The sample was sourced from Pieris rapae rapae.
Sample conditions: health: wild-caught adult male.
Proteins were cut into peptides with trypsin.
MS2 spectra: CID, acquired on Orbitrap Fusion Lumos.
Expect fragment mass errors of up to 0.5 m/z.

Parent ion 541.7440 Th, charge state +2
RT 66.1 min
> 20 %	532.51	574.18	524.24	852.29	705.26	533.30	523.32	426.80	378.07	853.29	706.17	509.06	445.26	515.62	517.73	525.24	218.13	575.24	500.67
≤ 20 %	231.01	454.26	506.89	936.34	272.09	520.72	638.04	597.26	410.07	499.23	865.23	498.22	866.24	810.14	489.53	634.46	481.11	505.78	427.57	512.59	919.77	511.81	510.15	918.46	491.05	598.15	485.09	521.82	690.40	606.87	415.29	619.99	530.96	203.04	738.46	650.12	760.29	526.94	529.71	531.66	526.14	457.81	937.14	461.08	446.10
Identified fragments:
- 218.13: y2
- 445.26: y4
- 574.18: y5
- 705.26: y6
- 852.29: y7
- 426.80: y7 2+
- 231.01: b2
- 378.07: b3
- 509.06: b4
- 865.23: b7
- 936.34: b8
- 491.05: b4-H2O
- 203.04: a2
- 532.51: p-H2O 2+
- 446.10: y4 M+1
- 510.15: b4 M+1
- 575.24: y5 M+1
- 706.17: y6 M+1
- 853.29: y7 M+1
Peptide call: DDFMENIAK
Confidence: 99%
Molecular formula: C46H71N11O17S | Monoisotopic mass: 1081.4750 Da | Precursor error: -1.4 ppm | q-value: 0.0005 | Protein: Uncharacterized protein (A0A220K8L8) | Protein positions: 51-59 | Neutral mass: 1081.473 Da | Order not shown by the fragments: N6-I7